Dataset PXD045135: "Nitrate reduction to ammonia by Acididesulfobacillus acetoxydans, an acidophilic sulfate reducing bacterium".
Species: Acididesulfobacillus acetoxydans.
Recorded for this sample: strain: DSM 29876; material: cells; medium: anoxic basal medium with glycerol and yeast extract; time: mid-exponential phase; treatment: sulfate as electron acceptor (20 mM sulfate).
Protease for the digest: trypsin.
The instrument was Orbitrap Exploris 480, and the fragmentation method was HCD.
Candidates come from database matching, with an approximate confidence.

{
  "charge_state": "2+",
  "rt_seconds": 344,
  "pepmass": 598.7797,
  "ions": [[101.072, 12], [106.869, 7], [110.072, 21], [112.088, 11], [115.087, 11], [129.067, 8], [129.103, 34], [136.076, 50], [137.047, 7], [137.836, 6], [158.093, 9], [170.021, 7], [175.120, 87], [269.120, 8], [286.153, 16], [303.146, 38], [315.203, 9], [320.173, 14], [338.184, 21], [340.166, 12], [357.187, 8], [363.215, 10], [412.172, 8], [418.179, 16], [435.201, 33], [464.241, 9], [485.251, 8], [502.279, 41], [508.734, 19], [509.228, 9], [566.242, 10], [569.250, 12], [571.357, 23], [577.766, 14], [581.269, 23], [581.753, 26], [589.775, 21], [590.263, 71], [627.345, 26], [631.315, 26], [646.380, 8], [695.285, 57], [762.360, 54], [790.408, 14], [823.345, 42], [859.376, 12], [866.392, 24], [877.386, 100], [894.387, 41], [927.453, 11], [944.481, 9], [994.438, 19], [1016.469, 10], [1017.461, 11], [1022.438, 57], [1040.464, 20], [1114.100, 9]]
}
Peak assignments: 175.120 y1 +R | 502.279 y4 +QAQ | 631.315 y5 +E | 762.360 y6 +M | 877.386 y7 +D | 320.173 b2 +YR | 435.201 b3 +D | 566.242 b4 +M | 695.285 b5 +E | 823.345 b6 +Q | 412.172 b6^2+ | 894.387 b7 +A | 1022.438 b8 +Q | 158.093 y1-NH3 | 286.153 y2-NH3 | 357.187 y3-NH3 | 485.251 y4-NH3 | 859.376 y7-H2O | 1016.469 y8-NH3 | 508.734 y8-NH3^2+ | 303.146 b2-NH3 | 418.179 b3-NH3 | 866.392 a7 | 589.775 p-H2O^2+ | 590.263 p-NH3^2+ | 101.072 immonium Q | 112.088 immonium R-NH3 | 136.076 immonium Y
Candidate: YRDMEQAQR, 99%
Modified residues: none
Elemental formula: C48H77N17O17S
Calculated monoisotopic mass: 1195.5404 Da
Mass error: +3.7 ppm
Matched intensity: 69%
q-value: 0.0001
Taxon: Acididesulfobacillus acetoxydans
Stretches of unproven order: Y1-R2